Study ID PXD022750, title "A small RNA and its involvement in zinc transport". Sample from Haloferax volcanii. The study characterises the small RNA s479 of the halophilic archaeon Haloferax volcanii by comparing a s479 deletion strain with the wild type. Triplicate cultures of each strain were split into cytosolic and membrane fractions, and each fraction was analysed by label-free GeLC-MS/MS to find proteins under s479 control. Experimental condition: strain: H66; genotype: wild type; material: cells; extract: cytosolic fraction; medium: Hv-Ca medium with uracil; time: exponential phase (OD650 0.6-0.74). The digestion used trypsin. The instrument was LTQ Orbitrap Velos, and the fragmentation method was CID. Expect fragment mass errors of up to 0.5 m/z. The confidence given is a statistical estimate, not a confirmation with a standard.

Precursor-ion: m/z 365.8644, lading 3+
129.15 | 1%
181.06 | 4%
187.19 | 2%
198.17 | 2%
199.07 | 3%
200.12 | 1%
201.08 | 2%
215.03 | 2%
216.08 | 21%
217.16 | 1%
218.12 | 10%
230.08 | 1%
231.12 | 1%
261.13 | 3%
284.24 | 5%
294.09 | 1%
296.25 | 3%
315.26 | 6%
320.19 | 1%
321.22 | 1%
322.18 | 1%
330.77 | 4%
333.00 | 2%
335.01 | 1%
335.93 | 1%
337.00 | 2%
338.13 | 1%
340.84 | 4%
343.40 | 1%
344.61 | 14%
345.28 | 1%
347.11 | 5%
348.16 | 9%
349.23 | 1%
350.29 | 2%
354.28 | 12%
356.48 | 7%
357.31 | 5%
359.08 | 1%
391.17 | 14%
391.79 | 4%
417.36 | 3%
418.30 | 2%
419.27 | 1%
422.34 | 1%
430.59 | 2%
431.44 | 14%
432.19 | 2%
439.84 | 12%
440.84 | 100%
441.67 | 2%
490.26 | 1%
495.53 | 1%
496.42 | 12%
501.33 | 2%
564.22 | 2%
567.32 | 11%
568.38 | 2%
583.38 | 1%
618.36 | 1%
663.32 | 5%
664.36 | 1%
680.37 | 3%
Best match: SQVTLPHDAK - secure
Modified residues: none
Mass error: -0.6 ppm
Source protein: Probable cobalt-precorrin-6B C(15)-methyltransferase (decarboxylating) (cbiT, A0A6C0UQV2)
Location: 2-11
Measured neutral mass: 1094.571 Da
Residues whose order the peaks leave open: S1-Q2, P6-D8, A9-K10
Peak labels: y2 (218.12) | y5 (567.32) | y5++ (284.24) | y6 (680.37) | y6++ (340.84) | y7++ (391.17) | y8++ (440.84) | b2 (216.08) | b8++ (439.84) | y6-NH3 (663.32) | b2-NH3 (199.07) | y5 isotope (568.38) | y6-NH3 isotope (664.36)